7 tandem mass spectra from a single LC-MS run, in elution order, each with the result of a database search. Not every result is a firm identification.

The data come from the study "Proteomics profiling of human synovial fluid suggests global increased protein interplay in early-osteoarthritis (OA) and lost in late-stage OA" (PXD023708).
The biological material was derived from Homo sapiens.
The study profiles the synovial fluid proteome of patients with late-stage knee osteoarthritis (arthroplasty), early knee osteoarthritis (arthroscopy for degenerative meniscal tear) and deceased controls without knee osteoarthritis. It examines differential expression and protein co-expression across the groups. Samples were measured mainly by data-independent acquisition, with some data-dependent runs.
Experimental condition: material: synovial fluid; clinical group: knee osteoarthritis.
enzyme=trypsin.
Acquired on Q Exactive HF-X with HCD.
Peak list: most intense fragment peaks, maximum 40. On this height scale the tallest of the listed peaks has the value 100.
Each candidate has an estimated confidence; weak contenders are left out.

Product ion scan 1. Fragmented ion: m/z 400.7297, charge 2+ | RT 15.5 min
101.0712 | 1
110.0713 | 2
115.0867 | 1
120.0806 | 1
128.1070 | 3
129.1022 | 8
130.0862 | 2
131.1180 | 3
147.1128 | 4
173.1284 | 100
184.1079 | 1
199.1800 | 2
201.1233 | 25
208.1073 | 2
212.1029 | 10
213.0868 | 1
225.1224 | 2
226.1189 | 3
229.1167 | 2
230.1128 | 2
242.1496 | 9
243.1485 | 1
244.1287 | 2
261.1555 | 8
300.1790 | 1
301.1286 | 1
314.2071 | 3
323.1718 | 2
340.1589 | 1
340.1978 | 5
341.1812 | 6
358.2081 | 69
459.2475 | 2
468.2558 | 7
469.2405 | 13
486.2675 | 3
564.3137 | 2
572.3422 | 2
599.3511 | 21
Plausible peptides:
- VELTPNK (confidence 0.30)
- VELPTNK (confidence 0.15)
Two adjacent residues could be the other way round.
Ion assignments (best match):
y1-H2O+: 129.1022
y1-NH3+: 130.0862
y1+: 147.1128
a2+: 201.1233
b2+: 229.1167
y2-NH3+: 244.1287
y2+: 261.1555
a3+: 314.2071
y3-H2O+: 340.1978
y3-NH3+: 341.1812
y3+: 358.2081
y4+: 459.2475
y5+: 572.3422

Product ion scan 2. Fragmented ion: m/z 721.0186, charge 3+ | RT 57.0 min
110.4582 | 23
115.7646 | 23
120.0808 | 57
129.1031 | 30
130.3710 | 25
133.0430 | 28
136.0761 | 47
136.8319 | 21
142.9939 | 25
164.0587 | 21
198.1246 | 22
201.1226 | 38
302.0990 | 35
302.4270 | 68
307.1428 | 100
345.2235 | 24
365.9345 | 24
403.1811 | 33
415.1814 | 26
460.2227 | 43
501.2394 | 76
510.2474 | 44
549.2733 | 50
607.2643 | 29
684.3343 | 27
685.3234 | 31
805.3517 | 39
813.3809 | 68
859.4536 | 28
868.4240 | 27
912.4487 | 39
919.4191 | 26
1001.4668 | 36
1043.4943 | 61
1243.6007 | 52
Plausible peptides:
- M[Oxidation]RPSTDTITVMVEN[Deamidated]SHGLR (confidence 0.80)
Ion assignments:
y3+: 345.2235
b7++: 403.1811
b9-H2O++: 501.2394
b9++: 510.2474
y6+: 684.3343
b7+: 805.3517
y7+: 813.3809
y8+: 912.4487
b9-H2O+: 1001.4668
y9+: 1043.4943
y11+: 1243.6007

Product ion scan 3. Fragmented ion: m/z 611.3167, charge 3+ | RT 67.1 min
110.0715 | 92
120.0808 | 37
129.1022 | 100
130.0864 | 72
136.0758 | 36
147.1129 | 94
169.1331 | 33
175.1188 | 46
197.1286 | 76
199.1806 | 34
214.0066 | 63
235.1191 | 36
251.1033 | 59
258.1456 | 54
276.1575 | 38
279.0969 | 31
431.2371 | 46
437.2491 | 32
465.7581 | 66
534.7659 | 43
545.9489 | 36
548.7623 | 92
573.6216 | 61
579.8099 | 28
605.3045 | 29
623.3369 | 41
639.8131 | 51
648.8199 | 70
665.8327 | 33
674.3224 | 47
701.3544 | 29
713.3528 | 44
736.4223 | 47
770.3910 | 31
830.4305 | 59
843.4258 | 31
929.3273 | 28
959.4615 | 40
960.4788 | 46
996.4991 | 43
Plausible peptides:
- [Delta:H(2)C(2)]-LGPHAGDVEGHLSFLEK (confidence 0.90)
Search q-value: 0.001; Order not shown by the fragments: L1-G2, P3-H4, G6-D7, V8-E9, F14-L15
Ion assignments:
immonium H: 110.0715
immonium F: 120.0808
y1-H2O+: 129.1022
y1-NH3+: 130.0864
y1+: 147.1129
a2+: 169.1331
b2+: 197.1286
internal-PH: 235.1191
y2-H2O+: 258.1456
y2+: 276.1575
b4+: 431.2371
y7++: 437.2491
y8++: 465.7581
b11++: 548.7623
y10++: 579.8099
b12++: 605.3045
y5+: 623.3369
b13-H2O++: 639.8131
b13++: 648.8199
y12++: 665.8327
b7+: 674.3224
y13++: 701.3544
b14-H2O++: 713.3528
y6+: 736.4223
b16++: 843.4258
b10+: 959.4615

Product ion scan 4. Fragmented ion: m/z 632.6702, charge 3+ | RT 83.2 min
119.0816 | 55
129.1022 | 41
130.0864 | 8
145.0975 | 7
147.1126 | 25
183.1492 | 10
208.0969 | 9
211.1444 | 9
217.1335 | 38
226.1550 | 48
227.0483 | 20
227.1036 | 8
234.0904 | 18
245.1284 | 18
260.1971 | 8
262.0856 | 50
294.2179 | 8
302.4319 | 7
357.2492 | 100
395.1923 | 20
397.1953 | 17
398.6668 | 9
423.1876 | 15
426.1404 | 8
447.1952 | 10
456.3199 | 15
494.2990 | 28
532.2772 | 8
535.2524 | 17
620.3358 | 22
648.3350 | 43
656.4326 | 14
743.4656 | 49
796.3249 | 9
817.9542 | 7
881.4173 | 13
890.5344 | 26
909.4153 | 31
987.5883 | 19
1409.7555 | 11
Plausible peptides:
- TC[Carbamidomethyl]PKPD[Dehydrated]DLPFSTVVPLK (confidence 0.45)
- TC[Carbamidomethyl]PKPDD[Dehydrated]LPFSTVVPLK (confidence 0.45)
Positional isomers that this scan does not fully resolve.
Ion assignments (best match):
y1-H2O+: 129.1022
y1-NH3+: 130.0864
y1+: 147.1126
internal-LP-CO: 183.1492
internal-LP: 211.1444
internal-PF-CO: 217.1335
internal-PK: 226.1550
a2+: 234.0904
internal-PF: 245.1284
y2+: 260.1971
b2+: 262.0856
y3+: 357.2492
b7++: 398.6668
internal-PD[Dehydrated]DL: 423.1876
y4+: 456.3199
y9++: 494.2990
internal-PFSTV: 532.2772
internal-PKPD[Dehydrated]D: 535.2524
internal-PKPD[Dehydrated]DL: 648.3350
y6+: 656.4326
y7+: 743.4656
b7+: 796.3249
y15++: 817.9542
a8+: 881.4173
y8+: 890.5344
b8+: 909.4153
y9+: 987.5883
y13+: 1409.7555

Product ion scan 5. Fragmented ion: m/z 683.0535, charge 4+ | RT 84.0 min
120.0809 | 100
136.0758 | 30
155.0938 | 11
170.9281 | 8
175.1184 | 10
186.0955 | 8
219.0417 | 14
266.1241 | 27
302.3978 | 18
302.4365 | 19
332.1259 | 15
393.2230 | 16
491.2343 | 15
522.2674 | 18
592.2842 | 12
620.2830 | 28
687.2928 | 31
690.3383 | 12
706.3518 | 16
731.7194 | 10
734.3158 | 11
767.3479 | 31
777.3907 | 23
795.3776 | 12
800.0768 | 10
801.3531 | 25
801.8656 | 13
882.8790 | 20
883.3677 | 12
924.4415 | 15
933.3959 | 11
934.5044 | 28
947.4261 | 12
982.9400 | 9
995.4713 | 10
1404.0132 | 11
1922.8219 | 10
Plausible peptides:
- HQPQEFPTYVEPTNDEIC[Carbamidomethyl]EAFR, carrying a sodium ion in place of a proton (+21.982 Da) at an undetermined site (confidence 0.90)
Ion assignments:
immonium F: 120.0809
immonium Y: 136.0758
y1+: 175.1184
b2+: 266.1241
y3+: 393.2230
b4+: 491.2343
y4+: 522.2674
a5+: 592.2842
b5+: 620.2830
y11++: 687.2928
b6+: 767.3479
y6+: 795.3776
y13++: 801.3531
y14++: 882.8790
y7+: 924.4415
y15++: 933.3959
b8-H2O+: 947.4261

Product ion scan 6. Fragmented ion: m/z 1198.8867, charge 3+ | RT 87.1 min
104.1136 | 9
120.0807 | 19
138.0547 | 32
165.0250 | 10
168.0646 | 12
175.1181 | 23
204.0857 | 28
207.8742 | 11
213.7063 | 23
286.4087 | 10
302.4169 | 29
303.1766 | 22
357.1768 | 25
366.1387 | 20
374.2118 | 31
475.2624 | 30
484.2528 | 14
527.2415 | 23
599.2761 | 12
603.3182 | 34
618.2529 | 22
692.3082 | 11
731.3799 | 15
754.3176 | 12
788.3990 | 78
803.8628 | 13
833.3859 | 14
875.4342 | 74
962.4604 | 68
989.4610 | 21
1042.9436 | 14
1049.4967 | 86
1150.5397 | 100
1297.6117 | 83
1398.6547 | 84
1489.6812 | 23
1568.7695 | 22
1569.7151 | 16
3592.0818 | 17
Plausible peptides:
- ADIGC[Carbamidomethyl]TPGSGK[Carbamidomethyl]DYAGVFSDAGLTFTSSSGQQTAQR (confidence 0.65)
- ADIGC[Carbamidomethyl]TPGSGKD[Carbamidomethyl]YAGVFSDAGLTFTSSSGQQTAQR (confidence 0.05)
Positional isomers that this scan does not fully resolve.
Ion assignments (best match):
immonium F: 120.0807
y1+: 175.1181
y2+: 303.1766
b4+: 357.1768
y3+: 374.2118
y4+: 475.2624
internal-PGSGK[Carbamidomethyl]: 484.2528
internal-PGSGK[Carbamidomethyl]D: 599.2761
y5+: 603.3182
b6+: 618.2529
y6+: 731.3799
b15++: 754.3176
y7+: 788.3990
b16++: 803.8628
y8+: 875.4342
y9+: 962.4604
y10+: 1049.4967
y11+: 1150.5397
y12+: 1297.6117
y13+: 1398.6547
y15+: 1568.7695

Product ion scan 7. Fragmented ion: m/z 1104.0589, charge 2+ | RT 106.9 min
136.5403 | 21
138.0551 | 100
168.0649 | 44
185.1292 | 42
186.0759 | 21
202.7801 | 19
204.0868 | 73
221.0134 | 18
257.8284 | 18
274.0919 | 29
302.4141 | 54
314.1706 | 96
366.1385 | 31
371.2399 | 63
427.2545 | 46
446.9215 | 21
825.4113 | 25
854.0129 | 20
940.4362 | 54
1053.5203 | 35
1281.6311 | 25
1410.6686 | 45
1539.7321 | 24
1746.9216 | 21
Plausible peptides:
- ALEILQEEDLIDEDD[Dehydrated]IPVR (confidence 0.35)
- ALEILQEEDLIDED[Dehydrated]DIPVR (confidence 0.35)
- ALEILQEEDLIDE[Dehydrated]DDIPVR (confidence 0.15)
Positional isomers that this scan does not fully resolve.
Ion assignments (best match):
b2+: 185.1292
b3+: 314.1706
y3+: 371.2399
b4+: 427.2545
y7+: 825.4113
y8+: 940.4362
y9+: 1053.5203
y11+: 1281.6311
y12+: 1410.6686